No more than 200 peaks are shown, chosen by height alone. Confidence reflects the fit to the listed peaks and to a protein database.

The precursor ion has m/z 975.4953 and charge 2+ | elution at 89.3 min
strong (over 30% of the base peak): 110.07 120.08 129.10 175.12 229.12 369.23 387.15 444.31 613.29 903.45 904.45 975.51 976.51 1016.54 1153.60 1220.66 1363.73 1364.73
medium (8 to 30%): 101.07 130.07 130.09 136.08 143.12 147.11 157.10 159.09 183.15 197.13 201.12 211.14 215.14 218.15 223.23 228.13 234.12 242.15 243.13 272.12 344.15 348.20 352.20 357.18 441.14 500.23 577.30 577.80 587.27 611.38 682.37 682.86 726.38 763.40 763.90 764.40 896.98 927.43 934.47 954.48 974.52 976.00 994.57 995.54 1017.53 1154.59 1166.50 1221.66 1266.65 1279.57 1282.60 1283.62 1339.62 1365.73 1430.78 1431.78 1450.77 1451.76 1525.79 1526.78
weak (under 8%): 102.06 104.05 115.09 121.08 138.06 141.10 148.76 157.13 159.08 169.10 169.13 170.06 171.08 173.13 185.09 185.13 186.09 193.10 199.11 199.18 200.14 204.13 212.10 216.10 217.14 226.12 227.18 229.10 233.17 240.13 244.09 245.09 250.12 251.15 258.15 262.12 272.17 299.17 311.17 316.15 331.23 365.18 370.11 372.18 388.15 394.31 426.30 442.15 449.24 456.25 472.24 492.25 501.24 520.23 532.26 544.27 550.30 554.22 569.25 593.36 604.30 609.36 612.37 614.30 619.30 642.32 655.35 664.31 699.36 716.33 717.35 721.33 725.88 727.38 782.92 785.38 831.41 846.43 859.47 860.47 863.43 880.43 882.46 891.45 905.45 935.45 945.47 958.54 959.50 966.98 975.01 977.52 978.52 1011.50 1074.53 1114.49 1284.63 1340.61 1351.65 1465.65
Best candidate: [+43.0058]-DIDLSPIHIGFGC[+57.0215]IPPR [near certain]
Mods: carbamylation on the N-terminus and carbamidomethylation on C13
Molecular formula: C87H136N24O25S
Theoretical neutral mass: 1948.9829 Da
Intensity explained: 43%
Bonds covered: 12 of 16
Protein's organism: Homo sapiens
Observed mass: 1948.976 Da
Order taken from the database: D1-I2, P6-I7, G12-I14
Fragment assignments: {"175.12": "y1", "272.17": "y2", "369.23": "y3", "699.36": "y6", "846.43": "y7", "903.45": "y8", "1016.54": "y9", "1153.60": "y10", "577.30": "y10^2+", "1363.73": "y12", "682.37": "y12^2+", "1450.77": "y13", "725.88": "y13^2+", "272.12": "b2", "387.15": "b3", "500.23": "b4", "587.27": "b5", "934.47": "b8", "352.20": "y3-17", "569.25": "b5-18", "966.98": "precursor-17^2+", "975.51": "precursor^2+", "157.10": "internal SP-28", "173.13": "internal LS-28", "183.15": "internal PI-28", "185.09": "internal SP", "201.12": "internal LS", "211.14": "internal PI", "229.12": "internal ID", "251.15": "internal IH", "262.12": "internal GFG", "110.07": "H immonium", "120.08": "F immonium", "121.08": "F immonium M+1", "388.15": "b3 M+1", "501.24": "b4 M+1", "577.80": "y10^2+ M+1", "904.45": "y8 M+1", "905.45": "y8 M+2", "1154.59": "y10 M+1", "1364.73": "y12 M+1", "1365.73": "y12 M+2"}

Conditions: Organism(s): Homo sapiens. Recorded for this sample: material: liver tissue; method: LC-MS/MS, Q Exactive HF. Enzyme: trypsin. These are HCD spectra.